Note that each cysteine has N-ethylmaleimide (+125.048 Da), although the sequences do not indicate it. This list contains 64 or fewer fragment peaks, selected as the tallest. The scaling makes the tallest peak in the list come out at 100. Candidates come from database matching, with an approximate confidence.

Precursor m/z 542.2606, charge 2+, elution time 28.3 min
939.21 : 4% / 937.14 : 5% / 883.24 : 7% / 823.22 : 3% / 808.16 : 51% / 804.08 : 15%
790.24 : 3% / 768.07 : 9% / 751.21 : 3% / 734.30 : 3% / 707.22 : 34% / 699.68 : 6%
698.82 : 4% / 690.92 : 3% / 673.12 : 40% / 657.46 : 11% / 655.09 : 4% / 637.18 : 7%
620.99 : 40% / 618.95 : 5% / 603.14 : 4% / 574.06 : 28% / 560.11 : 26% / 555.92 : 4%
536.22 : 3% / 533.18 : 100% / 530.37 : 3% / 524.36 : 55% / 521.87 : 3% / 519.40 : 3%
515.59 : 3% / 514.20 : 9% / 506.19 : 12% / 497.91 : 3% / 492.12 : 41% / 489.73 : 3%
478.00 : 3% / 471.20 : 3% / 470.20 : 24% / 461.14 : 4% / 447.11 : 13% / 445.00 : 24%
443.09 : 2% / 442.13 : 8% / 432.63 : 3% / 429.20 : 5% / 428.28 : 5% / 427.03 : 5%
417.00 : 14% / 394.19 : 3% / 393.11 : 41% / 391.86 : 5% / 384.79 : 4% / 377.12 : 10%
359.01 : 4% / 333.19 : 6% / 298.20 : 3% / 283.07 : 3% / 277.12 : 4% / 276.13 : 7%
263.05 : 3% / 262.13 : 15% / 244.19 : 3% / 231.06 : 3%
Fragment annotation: y3+ +GEK 333.19, y4+ +N 447.11, y5+ +L 560.11, y6+ +F 707.22, y8+ +MT 939.21, y8++ 470.20, b4+ 377.12, b6+ +FL 637.18, b7+ +N 751.21, b4-H2O+ 359.01, b5-H2O+ 506.19, b7-NH3+ 734.30, y7+ or b8+ 808.16, parent-H2O++ 533.18
Candidate sequences:
- SGMTFLNGEK | 99%
PTMs: none
Calculated monoisotopic mass: 1082.5066 Da
Cleavages seen: 5 of 9
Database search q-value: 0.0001
Neutral mass: 1082.507 Da

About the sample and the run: Proteins were cut into peptides with trypsin. Spectra from Orbitrap Fusion Lumos, fragmentation method CID. Fragment m/z values are accurate only to about 0.5.